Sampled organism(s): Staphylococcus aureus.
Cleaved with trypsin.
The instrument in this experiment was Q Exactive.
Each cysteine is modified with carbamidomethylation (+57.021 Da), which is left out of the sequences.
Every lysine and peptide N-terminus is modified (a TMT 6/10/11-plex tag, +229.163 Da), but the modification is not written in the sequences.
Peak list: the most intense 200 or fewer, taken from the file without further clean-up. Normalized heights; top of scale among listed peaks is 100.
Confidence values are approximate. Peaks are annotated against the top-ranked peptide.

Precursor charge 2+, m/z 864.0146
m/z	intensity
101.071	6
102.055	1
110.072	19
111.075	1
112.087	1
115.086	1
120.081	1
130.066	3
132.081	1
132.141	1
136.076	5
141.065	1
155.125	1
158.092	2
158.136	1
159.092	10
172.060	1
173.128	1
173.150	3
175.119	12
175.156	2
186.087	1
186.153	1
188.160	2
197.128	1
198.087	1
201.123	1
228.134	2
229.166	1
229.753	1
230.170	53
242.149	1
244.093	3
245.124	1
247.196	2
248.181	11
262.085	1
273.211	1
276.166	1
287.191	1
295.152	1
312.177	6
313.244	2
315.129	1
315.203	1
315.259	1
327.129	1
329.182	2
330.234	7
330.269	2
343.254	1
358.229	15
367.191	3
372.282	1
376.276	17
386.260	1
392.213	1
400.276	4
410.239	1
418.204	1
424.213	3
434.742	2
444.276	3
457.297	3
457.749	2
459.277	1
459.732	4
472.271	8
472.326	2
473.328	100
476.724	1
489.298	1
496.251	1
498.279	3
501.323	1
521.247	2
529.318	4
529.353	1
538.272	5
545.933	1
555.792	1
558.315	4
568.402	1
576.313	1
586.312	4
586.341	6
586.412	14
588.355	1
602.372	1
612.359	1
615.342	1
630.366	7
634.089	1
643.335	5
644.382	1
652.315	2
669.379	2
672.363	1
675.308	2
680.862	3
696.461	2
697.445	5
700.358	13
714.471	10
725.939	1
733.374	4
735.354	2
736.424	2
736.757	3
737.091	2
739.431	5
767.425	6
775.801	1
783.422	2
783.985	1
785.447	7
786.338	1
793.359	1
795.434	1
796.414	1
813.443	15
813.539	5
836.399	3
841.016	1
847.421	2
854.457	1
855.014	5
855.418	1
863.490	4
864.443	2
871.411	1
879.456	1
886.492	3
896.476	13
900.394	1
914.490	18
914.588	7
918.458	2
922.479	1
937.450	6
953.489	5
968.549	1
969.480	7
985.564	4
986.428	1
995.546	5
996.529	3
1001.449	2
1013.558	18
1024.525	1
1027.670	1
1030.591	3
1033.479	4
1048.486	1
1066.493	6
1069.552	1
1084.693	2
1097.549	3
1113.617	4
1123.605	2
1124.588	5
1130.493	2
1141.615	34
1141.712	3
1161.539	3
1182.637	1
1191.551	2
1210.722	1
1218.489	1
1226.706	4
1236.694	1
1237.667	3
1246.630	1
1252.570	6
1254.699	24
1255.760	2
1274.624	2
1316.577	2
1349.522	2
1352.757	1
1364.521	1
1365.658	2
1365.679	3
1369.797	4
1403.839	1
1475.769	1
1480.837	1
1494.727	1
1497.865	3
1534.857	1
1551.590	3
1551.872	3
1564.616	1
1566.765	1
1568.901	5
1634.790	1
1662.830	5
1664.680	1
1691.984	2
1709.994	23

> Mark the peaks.
376.276,y1
473.328,y2
586.412,y3
714.471,y4
813.539,y5
914.588,y6
1027.670,y7
1084.693,y8
1141.712,y9
1255.760,y10
1369.797,y11
358.229,b1
472.271,b2
586.312,b3
643.335,b4
700.358,b5
813.443,b6
914.490,b7
1013.558,b8
1141.615,b9
1254.699,b10
568.402,y3-H2O
696.461,y4-H2O
697.445,y4-NH3
795.434,b6-H2O
796.414,b6-NH3
896.476,b7-H2O
995.546,b8-H2O
996.529,b8-NH3
1123.605,b9-H2O
1124.588,b9-NH3
1236.694,b10-H2O
1237.667,b10-NH3
330.234,a1
444.276,a2
558.315,a3
615.342,a4
672.363,a5
785.447,a6
886.492,a7
985.564,a8
1113.617,a9
1226.706,a10
855.014,precursor-H2O 2+
173.128,internal TV-CO
201.123,internal TV
228.134,internal VQ
242.149,internal QL
329.182,internal TVQ
101.071,immonium Q
230.170,tag ion

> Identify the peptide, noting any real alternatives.
QNNGGLTVQLPK (99%)

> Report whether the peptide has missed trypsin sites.
No site was missed.

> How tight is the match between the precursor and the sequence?
Expected m/z 864.0144; deviation +0.2 ppm.

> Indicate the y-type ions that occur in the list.
y1, y2, y3, y4, y5, y6, y7, y8, y9, y10 and y11.